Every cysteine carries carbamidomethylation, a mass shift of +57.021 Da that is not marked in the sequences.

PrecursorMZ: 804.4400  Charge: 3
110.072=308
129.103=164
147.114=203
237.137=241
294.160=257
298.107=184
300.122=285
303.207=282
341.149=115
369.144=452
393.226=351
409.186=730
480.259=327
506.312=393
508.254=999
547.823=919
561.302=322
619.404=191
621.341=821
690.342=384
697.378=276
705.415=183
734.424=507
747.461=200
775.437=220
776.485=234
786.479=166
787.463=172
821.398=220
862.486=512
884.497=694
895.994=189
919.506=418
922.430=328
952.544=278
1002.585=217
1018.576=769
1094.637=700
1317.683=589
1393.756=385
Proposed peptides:
#1 DGVHVLLQGVPSDPLPARQEGVK | 0.90
PTMs: none
Monoisotopic mass: 2410.2969 Da
Share of listed intensity explained: 74%
Cleavages seen: 11 of 22
Protein match: Sorting nexin-15 (SNX15, Q9NRS6)
Protein's organism: Homo sapiens
Annotated peaks: immonium H = 110.072 | y1-H2O = 129.103 | y1 = 147.114 | int(VH) = 237.137 | int(GVH) = 294.160 | int(PSD) = 300.122 | y3 = 303.207 | int(GVHV) = 393.226 | b4 = 409.186 | a5 = 480.259 | b5 = 508.254 | y10++ = 547.823 | b6 = 621.341 | y13++ = 697.378 | b7 = 734.424 | b8 = 862.486 | y8 = 884.497 | y17++ = 895.994 | b9 = 919.506 | y18++ = 952.544 | b10 = 1018.576 | y10 = 1094.637 | b13 = 1317.683 | y13 = 1393.756

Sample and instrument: This sample is of Homo sapiens origin. The enzyme used for digestion was trypsin. Acquired with HCD fragmentation.